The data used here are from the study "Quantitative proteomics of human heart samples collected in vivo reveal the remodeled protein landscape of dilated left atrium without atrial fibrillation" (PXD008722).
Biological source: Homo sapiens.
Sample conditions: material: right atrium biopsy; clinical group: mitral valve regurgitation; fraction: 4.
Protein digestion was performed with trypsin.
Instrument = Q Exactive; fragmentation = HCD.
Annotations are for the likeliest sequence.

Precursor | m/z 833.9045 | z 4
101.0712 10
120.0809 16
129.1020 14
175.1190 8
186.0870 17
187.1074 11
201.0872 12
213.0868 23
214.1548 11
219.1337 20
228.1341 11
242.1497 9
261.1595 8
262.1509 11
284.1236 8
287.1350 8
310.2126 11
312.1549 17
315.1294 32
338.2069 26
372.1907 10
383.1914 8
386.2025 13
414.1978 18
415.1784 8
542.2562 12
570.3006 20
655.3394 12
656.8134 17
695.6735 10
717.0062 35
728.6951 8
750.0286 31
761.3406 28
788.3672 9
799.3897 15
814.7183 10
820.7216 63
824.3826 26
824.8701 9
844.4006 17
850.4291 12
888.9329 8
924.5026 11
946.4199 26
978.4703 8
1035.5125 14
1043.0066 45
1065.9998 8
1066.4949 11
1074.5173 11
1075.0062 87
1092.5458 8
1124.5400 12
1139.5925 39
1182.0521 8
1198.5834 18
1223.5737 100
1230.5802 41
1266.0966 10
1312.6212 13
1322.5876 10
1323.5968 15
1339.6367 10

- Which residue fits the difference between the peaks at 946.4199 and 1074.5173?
  They sit 128.0974 apart, and that matches lysine (K) (residue mass 128.0950).

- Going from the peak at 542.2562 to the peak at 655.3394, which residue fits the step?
  gap=113.0832; residue=leucine or isoleucine (L/I); residue mass=113.0841

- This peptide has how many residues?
  A total of 31 residues.

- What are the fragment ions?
  175.1190 y1 +R; 262.1509 y2 +S; 761.3406 y7; 946.4199 y9 +GQ; 1074.5173 y10 +K; 1312.6212 y12 +HT; 656.8134 y12++; 888.9329 y16++; 1075.0062 y19++ +PQM(ox); 717.0062 y19+++; 1124.5400 y20++ +V; 750.0286 y20+++; 1182.0521 y21++ +D; 788.3672 y21+++; 1230.5802 y22++ +P; 820.7216 y22+++; 1266.0966 y23++ +A; 844.4006 y23+++; 1339.6367 y24++ +F; 186.0870 b3 +GGA; 315.1294 b4 +E; 414.1978 b5 +V; 542.2562 b6 +Q; 655.3394 b7 +I; 1043.0066 y19-CH4SO++; 1065.9998 y19-H2O++; 1066.4949 y19-NH3++; 1092.5458 y20-CH4SO++; 1198.5834 y22-CH4SO++; 287.1350 a4; 386.2025 a5; 201.0872 internal-AE; 213.0868 internal-PD; 214.1548 internal-QI-CO; 228.1341 internal-VQ; 242.1497 internal-QI; 261.1595 internal-IF; 284.1236 internal-APD; 312.1549 internal-PDV; 383.1914 internal-APDV; 101.0712 imm. Q; 120.0809 imm. F

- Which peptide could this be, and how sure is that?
  GGAEVQIFAPDVPQM(ox)HVIDHTKGQPSEGESR, 99%

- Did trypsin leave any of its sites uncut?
  1 found, after K22.

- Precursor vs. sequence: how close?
  Taking 833.9046 as the calculated m/z, the error equals -0.1 ppm.

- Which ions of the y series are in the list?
  y1, y2, y7, y9, y10, y12, y16, y19, y20, y21, y22, y23 and y24.